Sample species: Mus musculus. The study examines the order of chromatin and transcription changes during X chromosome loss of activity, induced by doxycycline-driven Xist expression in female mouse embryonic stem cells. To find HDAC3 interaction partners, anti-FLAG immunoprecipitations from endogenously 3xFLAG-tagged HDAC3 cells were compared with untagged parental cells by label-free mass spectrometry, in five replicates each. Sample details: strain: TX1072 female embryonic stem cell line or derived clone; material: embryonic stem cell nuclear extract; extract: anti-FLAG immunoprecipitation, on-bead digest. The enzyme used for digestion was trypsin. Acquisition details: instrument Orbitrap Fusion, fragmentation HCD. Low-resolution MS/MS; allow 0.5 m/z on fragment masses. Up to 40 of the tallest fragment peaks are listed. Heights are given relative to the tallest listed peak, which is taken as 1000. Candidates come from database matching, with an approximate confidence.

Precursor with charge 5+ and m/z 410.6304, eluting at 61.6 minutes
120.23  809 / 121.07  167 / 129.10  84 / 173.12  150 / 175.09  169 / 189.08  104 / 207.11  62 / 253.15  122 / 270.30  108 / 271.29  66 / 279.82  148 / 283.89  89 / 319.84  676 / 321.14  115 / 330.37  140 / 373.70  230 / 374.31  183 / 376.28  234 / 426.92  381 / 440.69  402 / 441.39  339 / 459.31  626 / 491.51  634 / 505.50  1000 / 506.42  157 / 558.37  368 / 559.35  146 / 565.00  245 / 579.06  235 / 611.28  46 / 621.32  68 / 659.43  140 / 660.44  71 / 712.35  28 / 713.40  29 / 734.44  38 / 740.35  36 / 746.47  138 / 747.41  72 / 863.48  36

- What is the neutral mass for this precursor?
  By the relation M = (m/z − 1.00728) × 5, M is 2048.116 Da.

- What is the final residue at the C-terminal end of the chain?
  Arginine, R.

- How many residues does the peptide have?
  The peptide has 17 residues.

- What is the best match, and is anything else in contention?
  IRPRDLEEFFSTVGKVR
Reliability: 99%

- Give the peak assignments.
  505.50,b8++
120.23,imm F
319.84,b5++
459.31,y4
440.69,b7++
558.37,y5
579.06,b9++
376.28,b6++
373.70,y7++
175.09,y1
279.82,y5++
559.35,y5 isotope
330.37,y6++
659.43,y6
746.47,y7
253.15,b2-NH3
270.30,b2
747.41,y7 isotope
660.44,y6 isotope
621.32,b5-NH3
734.44,b6-NH3
863.48,b7-NH3

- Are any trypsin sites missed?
  2, after R4 and K15.

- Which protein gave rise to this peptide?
  RNA-binding protein 39 (Rbm39, Q8VH51), residues 164 to 180.

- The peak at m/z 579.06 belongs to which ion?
  m/z 579.06 is b9++: the first 9 residues (IRPRDLEEF), charge 2+.